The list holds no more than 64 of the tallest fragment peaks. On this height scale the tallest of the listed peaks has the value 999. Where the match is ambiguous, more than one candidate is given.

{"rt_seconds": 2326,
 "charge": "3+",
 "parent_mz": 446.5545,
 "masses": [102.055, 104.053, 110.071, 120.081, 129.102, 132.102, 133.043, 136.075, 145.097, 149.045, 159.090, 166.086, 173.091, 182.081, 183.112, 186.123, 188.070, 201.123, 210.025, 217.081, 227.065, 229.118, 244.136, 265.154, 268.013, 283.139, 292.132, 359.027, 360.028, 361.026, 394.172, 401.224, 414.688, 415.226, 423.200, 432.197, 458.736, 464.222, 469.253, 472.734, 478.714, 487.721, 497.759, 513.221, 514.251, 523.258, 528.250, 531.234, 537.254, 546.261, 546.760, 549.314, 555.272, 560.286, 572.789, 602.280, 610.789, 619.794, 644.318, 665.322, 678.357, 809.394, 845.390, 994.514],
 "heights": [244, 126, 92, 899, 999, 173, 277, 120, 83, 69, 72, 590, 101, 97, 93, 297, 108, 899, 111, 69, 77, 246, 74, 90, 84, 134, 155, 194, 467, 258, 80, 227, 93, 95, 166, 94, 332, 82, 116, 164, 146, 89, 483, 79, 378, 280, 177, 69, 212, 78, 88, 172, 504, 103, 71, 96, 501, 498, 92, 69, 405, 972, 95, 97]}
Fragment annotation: 166.086 y1; 265.154 y2; 549.314 y4; 678.357 y5; 809.394 y6; 469.253 y7^2; 994.514 y8; 497.759 y8^2; 555.272 y9^2; 619.794 y10^2; 229.118 b2; 537.254 b9^2; 546.760 y9-NH3^2; 610.789 y10-H2O^2; 464.222 b8-H2O^2; 528.250 b9-H2O^2; 201.123 a2; 186.123 GK internal; 102.055 imm E; 104.053 imm M; 120.081 imm F
Call: VEDGKMERQVF, 99%
Mods: none | Elemental formula: C57H92N16O19S | Precursor error: -2.1 ppm | Share of listed intensity explained: 53% | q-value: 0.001 | Protein: AP-2 complex subunit beta (AP2B1, P63010) | Species: Homo sapiens | Neutral mass: 1336.642 Da

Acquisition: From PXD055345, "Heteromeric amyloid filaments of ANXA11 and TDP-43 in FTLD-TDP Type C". In terms of species, the sample is from Homo sapiens. Experimental condition: material: prefrontal cortex, sarkosyl-insoluble filament extract; clinical group: FTLD-TDP type C; extract: sarkosyl-insoluble, chymotrypsin digest; fraction: 1. Peptides were generated by digestion with chymotrypsin. Fragmentation by HCD; spectra measured on Q Exactive Plus.